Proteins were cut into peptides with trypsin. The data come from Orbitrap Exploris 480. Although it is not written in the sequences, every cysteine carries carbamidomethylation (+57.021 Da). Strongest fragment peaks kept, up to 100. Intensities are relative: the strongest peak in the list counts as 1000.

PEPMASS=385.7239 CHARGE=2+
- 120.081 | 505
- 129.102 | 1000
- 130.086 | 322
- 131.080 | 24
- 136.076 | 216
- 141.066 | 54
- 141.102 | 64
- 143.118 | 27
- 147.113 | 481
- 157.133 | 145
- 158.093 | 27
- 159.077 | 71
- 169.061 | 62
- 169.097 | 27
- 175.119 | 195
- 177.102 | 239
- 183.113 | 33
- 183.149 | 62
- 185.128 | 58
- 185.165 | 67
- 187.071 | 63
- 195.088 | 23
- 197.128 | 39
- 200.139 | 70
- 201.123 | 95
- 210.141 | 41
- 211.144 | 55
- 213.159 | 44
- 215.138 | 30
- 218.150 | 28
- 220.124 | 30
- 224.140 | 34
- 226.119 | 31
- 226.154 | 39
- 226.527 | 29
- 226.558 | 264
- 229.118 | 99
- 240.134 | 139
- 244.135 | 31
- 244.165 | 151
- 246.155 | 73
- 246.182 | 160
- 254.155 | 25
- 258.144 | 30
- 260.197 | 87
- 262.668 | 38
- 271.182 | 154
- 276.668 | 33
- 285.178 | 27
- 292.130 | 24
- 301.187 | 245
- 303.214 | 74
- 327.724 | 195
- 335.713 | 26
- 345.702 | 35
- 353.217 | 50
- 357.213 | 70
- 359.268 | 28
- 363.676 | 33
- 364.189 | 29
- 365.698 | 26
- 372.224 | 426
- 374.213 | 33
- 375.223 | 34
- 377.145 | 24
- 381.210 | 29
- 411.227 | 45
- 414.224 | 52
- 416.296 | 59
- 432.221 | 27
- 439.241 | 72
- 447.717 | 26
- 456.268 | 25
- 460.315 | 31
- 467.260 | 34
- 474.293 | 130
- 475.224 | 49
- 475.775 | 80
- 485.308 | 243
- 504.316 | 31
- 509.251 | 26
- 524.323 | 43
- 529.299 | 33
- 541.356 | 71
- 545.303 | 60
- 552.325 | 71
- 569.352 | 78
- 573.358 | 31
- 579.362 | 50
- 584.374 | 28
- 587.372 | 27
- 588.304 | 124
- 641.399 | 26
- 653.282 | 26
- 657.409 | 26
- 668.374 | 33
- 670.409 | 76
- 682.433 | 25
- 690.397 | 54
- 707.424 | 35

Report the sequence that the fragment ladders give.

Charge 2+ and m/z 385.7239 put the neutral mass of the precursor at 769.433 Da.

Reading from the C-terminal end, the y series starts at water plus a proton (19.018):
y1 147.113: +128.095 = K
y2 244.165: +97.052 = P
y3 301.187: +57.022 = G
y4 372.224: +71.037 = A
y5 485.308: +113.084 = L/I
y6 584.374: +99.066 = V
y7 641.399: +57.025 = G
Intact peptide (MH+) less the final y ion: 129.04 = E

The peptide assignment is EGVIAGPK, for which the calculated mass is 769.433 Da. Telling L from I takes more than these masses.

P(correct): 0.99
Peak labels: 147.113 = y1, 244.165 = y2, 301.187 = y3, 372.224 = y4, 485.308 = y5, 584.374 = y6, 641.399 = y7, 187.071 = b2, 129.102 = y1-H2O, 130.086 = y1-NH3, 226.154 = y2-H2O, 169.061 = b2-H2O, 381.210 = b4-H2O, 159.077 = a2, 258.144 = a3, 226.119 = internal-AGP
Likely interfering peptide: KRGNLIVEVK [z=3] - 246.182 = y2, 375.223 = y3, 456.268 = b4, 474.293 = y4, 569.352 = b5, 587.372 = y5, 682.433 = b6